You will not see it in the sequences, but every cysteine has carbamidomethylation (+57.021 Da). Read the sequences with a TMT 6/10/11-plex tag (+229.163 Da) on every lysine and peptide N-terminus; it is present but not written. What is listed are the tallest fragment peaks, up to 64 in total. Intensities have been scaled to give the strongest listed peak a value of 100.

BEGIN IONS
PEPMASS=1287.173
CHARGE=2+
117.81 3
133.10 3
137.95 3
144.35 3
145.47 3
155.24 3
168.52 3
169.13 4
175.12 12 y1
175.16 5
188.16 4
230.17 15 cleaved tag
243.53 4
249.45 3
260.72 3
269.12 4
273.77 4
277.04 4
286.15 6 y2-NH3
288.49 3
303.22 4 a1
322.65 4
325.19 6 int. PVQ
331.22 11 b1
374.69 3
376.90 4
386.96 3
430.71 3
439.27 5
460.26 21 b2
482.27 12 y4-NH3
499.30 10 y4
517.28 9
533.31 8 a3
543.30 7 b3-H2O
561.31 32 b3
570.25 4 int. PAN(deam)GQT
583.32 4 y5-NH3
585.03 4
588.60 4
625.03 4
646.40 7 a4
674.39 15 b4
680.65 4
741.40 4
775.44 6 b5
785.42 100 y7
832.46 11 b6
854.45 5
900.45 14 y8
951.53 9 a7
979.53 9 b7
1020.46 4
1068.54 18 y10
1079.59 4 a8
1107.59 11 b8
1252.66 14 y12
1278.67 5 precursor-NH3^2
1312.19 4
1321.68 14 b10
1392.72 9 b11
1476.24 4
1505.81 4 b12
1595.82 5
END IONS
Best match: TETITGFQVDAIPAN(deam)GQTPVQR
Confidence: 0.99
Modified residues: deamidation on N15; Monoisotopic mass: 2572.3336 Da; Intensity explained: 75%; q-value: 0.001; Species: Mus musculus; Residues whose order the peaks leave open: V9-D10, P13-A14, G16-T18, P19-Q21

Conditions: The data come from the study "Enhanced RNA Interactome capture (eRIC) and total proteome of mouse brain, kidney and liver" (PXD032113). Organism of origin: Mus musculus. Organ cryosections UV-crosslinked (254 nm) or not, lysed, poly(A) RNPs captured on LNA2.T beads and RNase-eluted; SP3 digestion, TMT10plex labelling, high-pH fractionation; nano-LC C18 on Orbitrap Fusion Lumos, positive DDA. Sample details: strain: C57BL/6J; genotype: wild type. The digest was prepared with trypsin. Measurements were performed with Orbitrap Fusion Lumos as the instrument.